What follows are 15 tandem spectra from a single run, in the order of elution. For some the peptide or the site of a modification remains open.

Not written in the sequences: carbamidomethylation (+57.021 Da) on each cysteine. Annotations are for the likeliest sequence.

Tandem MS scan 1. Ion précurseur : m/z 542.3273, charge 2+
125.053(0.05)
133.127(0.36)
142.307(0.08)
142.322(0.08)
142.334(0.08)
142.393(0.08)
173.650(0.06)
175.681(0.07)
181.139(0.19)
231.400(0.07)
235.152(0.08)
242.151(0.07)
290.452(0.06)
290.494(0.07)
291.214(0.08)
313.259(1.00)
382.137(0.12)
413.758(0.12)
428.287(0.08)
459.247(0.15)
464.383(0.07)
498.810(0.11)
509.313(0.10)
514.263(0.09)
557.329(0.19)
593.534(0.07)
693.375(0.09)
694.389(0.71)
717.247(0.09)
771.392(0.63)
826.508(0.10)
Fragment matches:
181.14	y1
313.26	y2
382.14	internal HED
413.76	y6(2+)
428.29	y3
498.81	y8(2+)
509.31	b5-H2O
557.33	y4
694.39	y5
771.39	b7
826.51	y6
Possible identities: {"SGLK(+4.03)HEDK(+4.03)R(+6.02)": "very strong, 99%"}

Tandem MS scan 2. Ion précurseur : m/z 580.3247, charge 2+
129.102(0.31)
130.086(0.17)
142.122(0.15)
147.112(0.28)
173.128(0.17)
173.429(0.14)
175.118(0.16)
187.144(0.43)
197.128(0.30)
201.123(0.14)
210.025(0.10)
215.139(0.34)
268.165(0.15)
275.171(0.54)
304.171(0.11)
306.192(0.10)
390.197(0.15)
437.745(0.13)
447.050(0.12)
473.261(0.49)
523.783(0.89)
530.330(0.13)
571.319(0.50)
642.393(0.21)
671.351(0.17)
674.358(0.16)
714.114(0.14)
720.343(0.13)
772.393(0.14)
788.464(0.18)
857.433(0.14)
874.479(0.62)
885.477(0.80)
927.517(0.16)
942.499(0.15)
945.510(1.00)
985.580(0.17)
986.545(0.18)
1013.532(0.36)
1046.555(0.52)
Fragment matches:
129.10	y1-H2O
130.09	y1-NH3
147.11	y1
187.14	a2
197.13	b2-H2O
201.12	y2-NH3
215.14	b2
268.17	b3-H2O
275.17	y3
390.20	y4
437.75	y8(2+)
473.26	y9(2+)
523.78	y10(2+)
571.32	parent-H2O(2+)
642.39	b6
674.36	y6
874.48	y8
885.48	b8
942.50	b9
945.51	y9
1013.53	b10
1046.56	y10
Possible identities: {"LTASLRQN(+0.98)GAK": "very strong, 99%"}

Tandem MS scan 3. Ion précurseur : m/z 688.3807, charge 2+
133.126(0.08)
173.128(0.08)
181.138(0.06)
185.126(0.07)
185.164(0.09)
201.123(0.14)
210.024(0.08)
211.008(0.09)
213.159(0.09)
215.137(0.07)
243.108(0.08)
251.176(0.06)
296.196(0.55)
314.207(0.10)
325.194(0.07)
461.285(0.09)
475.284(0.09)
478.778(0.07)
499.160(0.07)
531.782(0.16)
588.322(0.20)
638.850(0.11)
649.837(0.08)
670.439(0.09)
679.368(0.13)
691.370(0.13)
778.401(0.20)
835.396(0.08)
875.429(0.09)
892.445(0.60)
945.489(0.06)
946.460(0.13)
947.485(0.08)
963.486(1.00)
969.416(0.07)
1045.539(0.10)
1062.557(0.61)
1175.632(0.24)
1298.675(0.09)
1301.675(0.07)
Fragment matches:
173.13	a2
185.16	internal IV-CO
201.12	b2
213.16	internal IV
215.14	internal TI
296.20	b3-H2O
314.21	b3
461.29	y4
531.78	y10(2+)
588.32	y11(2+)
638.85	y12(2+)
679.37	parent-H2O(2+)
691.37	y6
778.40	y7
875.43	y8-NH3
892.45	y8
945.49	y9-H2O
946.46	y9-NH3
963.49	y9
1045.54	y10-NH3
1062.56	y10
1175.63	y11
Possible identities: {"VTIVANSTEASRK": "very strong, 99%"}

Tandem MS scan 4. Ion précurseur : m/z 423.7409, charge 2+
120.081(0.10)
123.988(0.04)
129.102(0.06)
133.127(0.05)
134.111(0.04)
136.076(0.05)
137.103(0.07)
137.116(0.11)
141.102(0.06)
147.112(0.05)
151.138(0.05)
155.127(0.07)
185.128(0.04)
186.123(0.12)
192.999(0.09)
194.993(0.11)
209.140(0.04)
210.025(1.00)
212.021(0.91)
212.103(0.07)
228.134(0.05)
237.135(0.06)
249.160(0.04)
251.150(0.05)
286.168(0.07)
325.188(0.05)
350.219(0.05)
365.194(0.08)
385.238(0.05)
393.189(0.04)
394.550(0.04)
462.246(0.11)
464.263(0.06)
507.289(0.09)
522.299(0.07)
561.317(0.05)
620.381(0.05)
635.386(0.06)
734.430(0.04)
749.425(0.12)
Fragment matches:
137.12	y1-H2O
155.13	y1
212.10	b2
286.17	y2
325.19	b3
522.30	y4
561.32	b5
635.39	y5
Possible identities: {"NPLVHMK(+8.01)": "very weak, 30%"}

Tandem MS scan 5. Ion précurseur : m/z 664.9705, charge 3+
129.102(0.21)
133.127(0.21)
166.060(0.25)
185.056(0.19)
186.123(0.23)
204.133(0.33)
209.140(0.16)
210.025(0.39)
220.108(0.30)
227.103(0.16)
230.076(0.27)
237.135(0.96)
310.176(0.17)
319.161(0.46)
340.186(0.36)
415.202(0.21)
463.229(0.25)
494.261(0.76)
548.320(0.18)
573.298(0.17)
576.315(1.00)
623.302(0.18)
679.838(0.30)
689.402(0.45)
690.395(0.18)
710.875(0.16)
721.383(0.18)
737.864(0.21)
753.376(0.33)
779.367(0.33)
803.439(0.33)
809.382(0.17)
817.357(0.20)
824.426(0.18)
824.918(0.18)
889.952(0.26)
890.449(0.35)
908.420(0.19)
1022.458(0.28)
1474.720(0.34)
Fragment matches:
129.10	y1-H2O
186.12	y2-H2O
204.13	y2
230.08	b2
319.16	y3
623.30	y11(2+)
679.84	y12(2+)
753.38	y13(2+)
809.38	y14-NH3(2+)
Possible identities: {"DNEEFLESNKM(+15.99)HAIN(+0.98)GK": "strong, 85%"}

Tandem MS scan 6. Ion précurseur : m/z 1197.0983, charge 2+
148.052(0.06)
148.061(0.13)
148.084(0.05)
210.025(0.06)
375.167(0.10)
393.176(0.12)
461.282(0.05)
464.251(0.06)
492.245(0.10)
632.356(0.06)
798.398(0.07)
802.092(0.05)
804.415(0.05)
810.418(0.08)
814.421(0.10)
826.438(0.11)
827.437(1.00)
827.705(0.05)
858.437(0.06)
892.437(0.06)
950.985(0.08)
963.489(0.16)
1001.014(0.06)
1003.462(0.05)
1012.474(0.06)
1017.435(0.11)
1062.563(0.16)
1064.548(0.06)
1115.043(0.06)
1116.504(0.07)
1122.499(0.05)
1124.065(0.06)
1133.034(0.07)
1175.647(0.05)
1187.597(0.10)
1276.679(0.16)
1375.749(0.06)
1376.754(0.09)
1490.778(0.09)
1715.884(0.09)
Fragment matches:
375.17	b3-H2O
393.18	b3
461.28	y4
464.25	a4
492.25	b4
814.42	y15(2+)
892.44	y8
950.99	y17(2+)
963.49	y9
1017.44	b8
1062.56	y10
1064.55	y19(2+)
1115.04	b20-NH3(2+)
1116.50	b9
1175.65	y11
1187.60	parent-H2O(2+)
1276.68	y12
1375.75	y13
1376.75	y13 13C
1490.78	y14
Possible identities: {"YTQVWSHDVTIVANSTEASRK isolated at M+1": "very strong, 99%"}

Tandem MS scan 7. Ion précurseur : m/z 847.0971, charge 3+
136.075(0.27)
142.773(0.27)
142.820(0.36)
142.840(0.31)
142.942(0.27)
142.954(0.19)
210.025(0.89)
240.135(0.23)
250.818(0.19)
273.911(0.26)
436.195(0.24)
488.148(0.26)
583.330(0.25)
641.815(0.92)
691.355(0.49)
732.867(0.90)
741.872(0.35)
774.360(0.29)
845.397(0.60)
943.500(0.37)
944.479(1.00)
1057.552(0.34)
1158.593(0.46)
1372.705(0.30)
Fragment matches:
136.08	imm Y
641.82	b10(2+)
691.36	b11(2+)
732.87	b12-H2O(2+)
741.87	b12(2+)
774.36	y7
845.40	y8
943.50	b7
944.48	y9
1057.55	y10
1158.59	y11
1372.71	y13
Possible identities: {"VR(+10.01)YTQVWSHDVTIVANSTEASR(+10.01)": "strong, 90%"}

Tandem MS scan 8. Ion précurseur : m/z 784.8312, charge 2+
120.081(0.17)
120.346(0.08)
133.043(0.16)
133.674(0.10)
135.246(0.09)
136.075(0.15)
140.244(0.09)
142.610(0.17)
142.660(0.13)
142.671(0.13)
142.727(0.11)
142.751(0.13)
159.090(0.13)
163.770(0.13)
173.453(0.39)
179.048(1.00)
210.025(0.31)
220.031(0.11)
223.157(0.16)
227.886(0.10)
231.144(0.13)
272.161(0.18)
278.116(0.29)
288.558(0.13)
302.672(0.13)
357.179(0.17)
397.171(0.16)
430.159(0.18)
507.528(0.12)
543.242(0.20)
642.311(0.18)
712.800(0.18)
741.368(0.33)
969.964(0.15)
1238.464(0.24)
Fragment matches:
133.04	imm C(cam)
179.05	y1
278.12	y2
357.18	b3
430.16	internal DQAD
543.24	b5
642.31	b6
741.37	b7
Possible identities: {"LDQADVVDCSTSVC": "strong, 90%"}

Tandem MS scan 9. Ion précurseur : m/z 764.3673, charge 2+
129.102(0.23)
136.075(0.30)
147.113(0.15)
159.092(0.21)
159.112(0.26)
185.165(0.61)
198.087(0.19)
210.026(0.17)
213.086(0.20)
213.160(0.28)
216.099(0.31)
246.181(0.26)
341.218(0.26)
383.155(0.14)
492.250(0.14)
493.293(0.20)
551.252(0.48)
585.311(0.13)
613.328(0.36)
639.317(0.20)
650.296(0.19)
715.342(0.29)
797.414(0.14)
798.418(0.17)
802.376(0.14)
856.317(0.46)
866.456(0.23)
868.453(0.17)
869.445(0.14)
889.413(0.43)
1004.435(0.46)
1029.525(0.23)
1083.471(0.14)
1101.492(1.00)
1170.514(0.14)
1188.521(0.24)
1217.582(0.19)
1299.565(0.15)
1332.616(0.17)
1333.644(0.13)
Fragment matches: none made
Possible identities: unidentified

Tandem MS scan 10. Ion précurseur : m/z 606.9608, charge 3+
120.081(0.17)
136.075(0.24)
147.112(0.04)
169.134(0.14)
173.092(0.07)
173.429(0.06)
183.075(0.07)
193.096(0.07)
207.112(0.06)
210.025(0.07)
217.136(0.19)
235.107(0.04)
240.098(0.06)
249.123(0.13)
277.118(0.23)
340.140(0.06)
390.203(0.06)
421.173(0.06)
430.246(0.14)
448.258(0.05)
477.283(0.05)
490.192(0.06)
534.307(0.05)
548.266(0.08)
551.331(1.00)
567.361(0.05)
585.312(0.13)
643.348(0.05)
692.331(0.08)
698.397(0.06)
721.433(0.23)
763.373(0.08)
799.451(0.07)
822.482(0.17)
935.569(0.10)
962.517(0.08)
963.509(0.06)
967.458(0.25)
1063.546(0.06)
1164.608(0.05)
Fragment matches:
120.08	imm F
136.08	imm Y
147.11	y1
430.25	y3-H2O
448.26	y3
585.31	y4
698.40	y5
799.45	y6
962.52	y7
Possible identities: {"ASGYTFTEYTIHW(+15.99)VK": "very weak, 35%"}

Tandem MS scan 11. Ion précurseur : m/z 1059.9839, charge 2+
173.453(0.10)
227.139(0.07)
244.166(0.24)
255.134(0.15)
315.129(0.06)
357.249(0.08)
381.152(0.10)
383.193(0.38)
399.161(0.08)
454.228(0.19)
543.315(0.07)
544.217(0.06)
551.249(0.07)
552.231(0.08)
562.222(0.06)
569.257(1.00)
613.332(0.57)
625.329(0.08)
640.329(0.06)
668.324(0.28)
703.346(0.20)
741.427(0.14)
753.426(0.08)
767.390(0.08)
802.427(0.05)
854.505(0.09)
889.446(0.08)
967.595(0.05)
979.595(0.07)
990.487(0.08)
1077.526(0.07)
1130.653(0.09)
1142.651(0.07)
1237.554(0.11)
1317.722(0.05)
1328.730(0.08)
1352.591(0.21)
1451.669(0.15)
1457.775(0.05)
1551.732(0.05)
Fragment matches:
227.14	a2
244.17	y2
255.13	b2
315.13	internal DQA
357.25	y3
383.19	b3
454.23	b4
543.32	y5
551.25	b5-H2O
552.23	b5-NH3
569.26	b5
640.33	a6
668.32	b6
703.35	y6
767.39	b7
889.45	y8
990.49	y9
1077.53	y10
1237.55	y11
1352.59	y12
1451.67	y13
Possible identities: {"(+26.02)-LDQADVVDCSTSVCGELPK": "strong, 90%"}

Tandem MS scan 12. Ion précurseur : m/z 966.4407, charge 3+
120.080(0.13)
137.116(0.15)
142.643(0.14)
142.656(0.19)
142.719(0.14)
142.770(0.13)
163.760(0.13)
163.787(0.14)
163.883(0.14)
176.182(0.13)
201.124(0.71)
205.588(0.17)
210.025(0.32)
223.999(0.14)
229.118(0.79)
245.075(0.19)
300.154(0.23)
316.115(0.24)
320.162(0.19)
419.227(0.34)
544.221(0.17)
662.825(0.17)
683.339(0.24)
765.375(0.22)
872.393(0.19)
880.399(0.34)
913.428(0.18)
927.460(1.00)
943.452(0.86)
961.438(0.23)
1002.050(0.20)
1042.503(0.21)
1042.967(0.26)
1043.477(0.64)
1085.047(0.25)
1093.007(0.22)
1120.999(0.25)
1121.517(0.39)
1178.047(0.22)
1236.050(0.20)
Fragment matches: none made
Possible identities: unassigned

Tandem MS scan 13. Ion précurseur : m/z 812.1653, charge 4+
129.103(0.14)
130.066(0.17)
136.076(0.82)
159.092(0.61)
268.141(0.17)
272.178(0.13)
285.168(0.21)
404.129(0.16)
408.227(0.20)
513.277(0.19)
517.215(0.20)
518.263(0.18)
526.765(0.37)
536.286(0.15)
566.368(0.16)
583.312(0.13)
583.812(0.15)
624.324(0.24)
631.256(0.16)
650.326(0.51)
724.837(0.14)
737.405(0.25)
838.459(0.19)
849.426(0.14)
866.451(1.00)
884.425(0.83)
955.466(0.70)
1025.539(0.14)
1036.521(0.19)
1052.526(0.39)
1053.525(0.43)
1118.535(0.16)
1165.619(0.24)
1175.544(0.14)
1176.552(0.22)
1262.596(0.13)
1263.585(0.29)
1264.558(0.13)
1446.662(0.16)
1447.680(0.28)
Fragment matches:
129.10	y1-H2O
136.08	imm Y
159.09	imm W
268.14	b2-NH3
285.17	b2
526.77	b9(2+)
583.31	b10(2+)
583.81	b10(2+) 13C
624.32	b6
737.41	b7
838.46	b15(2+)
849.43	b8-NH3
866.45	b8
1052.53	b9
1053.53	b9 13C
1165.62	b10
1262.60	y10-H2O
1263.59	y10-NH3
1447.68	b26-H2O(2+)
Possible identities: {"QRPGQGLEWIGRIAP(+15.99)GSGSTYYNEMFKGK isolated at M+2": "weak, 55%", "QRPGQGLEWIGRIAPGSGSTYYNEM(+15.99)FKGK isolated at M+2": "very weak, 20%"}

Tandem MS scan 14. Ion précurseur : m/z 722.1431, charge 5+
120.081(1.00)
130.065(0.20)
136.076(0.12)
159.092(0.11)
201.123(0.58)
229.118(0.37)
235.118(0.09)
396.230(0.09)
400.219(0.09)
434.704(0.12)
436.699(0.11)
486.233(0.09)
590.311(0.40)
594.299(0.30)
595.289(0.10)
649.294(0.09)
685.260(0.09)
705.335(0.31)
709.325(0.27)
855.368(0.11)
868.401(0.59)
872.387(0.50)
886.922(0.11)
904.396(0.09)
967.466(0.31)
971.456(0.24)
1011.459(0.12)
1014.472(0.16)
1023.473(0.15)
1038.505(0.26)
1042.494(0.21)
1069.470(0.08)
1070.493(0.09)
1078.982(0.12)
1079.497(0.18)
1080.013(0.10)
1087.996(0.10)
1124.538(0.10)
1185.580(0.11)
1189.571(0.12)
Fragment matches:
120.08	imm F
136.08	imm Y
159.09	imm W
201.12	a2
229.12	b2
235.12	internal PH
396.23	y4
434.70	y8(2+)
590.31	y6
705.34	y7
868.40	y8
967.47	y9
1038.51	y10
1070.49	y19-H2O(2+)
1079.50	y19(2+)
1185.58	y11
Possible identities: {"VEMEDAHTAVVGIPHGLDNW(+15.99)SFFAVYDGHAGSR(+6.02)": "weak, 40%", "VEM(+15.99)EDAHTAVVGIPHGLDNWSFFAVYDGHAGSR(+6.02)": "very weak, 25%", "VEMEDAHTAVVGIPH(+15.99)GLDNWSFFAVYDGHAGSR(+6.02)": "very weak, 20%"}

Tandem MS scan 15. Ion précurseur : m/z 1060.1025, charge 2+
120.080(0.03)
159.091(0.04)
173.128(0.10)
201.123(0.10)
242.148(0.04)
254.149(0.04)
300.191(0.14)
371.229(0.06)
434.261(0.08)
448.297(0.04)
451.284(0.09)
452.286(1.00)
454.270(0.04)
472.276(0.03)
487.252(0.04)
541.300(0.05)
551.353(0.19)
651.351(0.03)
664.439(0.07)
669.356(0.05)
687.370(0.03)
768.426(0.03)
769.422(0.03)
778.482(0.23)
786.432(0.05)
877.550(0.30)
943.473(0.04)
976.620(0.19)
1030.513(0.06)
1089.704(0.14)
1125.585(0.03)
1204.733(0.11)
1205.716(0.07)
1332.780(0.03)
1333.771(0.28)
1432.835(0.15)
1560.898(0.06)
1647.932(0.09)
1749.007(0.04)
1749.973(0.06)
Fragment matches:
173.13	a2
201.12	b2
242.15	y2
300.19	b3
371.23	b4
452.29	y4
454.27	b5-H2O
472.28	b5
541.30	b6-H2O
551.35	y5
664.44	y6
669.36	b7-H2O
687.37	b7
768.43	b8-H2O
778.48	y7
786.43	b8
877.55	y8
976.62	y9
1030.51	b10
1089.70	y10
1125.59	b11-H2O
1204.73	y11
1333.77	y12
1432.84	y13
1560.90	y14
1647.93	y15
Possible identities: {"SLVATSQVEDLVVNLVPLGR(+10.01)": "very strong, 99%"}

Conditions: Digestion was done with trypsin. Spectra were recorded on Orbitrap Fusion using HCD fragmentation.